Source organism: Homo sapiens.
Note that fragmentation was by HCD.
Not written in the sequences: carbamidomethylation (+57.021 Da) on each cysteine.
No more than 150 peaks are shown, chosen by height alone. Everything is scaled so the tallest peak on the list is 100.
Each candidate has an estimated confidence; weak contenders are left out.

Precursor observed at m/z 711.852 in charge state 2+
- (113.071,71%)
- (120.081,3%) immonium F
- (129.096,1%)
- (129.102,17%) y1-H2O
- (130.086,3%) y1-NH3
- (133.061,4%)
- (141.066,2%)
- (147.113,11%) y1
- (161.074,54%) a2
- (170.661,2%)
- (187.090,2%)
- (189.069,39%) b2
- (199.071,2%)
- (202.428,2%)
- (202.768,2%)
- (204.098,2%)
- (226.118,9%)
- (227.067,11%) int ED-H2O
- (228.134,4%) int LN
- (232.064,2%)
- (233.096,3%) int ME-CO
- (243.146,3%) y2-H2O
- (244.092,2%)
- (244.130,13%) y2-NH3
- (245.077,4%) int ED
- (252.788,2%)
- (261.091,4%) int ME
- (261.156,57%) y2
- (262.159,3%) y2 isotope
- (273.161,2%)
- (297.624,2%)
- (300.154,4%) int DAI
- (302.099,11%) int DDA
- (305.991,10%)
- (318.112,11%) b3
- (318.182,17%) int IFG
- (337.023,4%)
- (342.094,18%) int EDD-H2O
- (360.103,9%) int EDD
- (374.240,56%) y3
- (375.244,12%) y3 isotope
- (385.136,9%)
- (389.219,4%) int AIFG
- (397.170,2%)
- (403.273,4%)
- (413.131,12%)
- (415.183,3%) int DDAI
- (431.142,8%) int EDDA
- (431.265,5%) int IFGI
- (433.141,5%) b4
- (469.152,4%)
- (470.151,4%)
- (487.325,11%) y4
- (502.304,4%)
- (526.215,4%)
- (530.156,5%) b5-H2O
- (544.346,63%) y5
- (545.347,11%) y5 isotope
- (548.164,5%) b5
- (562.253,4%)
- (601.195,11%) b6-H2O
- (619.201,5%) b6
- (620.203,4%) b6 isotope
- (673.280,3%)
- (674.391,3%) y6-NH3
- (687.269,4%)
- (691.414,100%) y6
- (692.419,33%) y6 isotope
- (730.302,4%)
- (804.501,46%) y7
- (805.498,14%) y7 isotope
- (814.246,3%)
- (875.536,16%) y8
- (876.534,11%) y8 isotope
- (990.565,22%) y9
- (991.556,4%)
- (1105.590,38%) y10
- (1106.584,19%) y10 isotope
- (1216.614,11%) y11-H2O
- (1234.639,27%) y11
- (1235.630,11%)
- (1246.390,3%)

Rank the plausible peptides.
{"GMEDDAIFGILNK": "99%"}

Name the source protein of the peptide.
Protein phosphatase Slingshot homolog 1 (SSH1, Q8WYL5), residues 629 to 641.

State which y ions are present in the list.
y1, y2, y3, y4, y5, y6, y7, y8, y9, y10 and y11.

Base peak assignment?
You are looking at y6 at m/z 691.414, which corresponds to the last 6 residues (FGILNK), charge 1+.

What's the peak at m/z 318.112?
That peak, m/z 318.112, is b3: the first 3 residues (GME), charge 1+.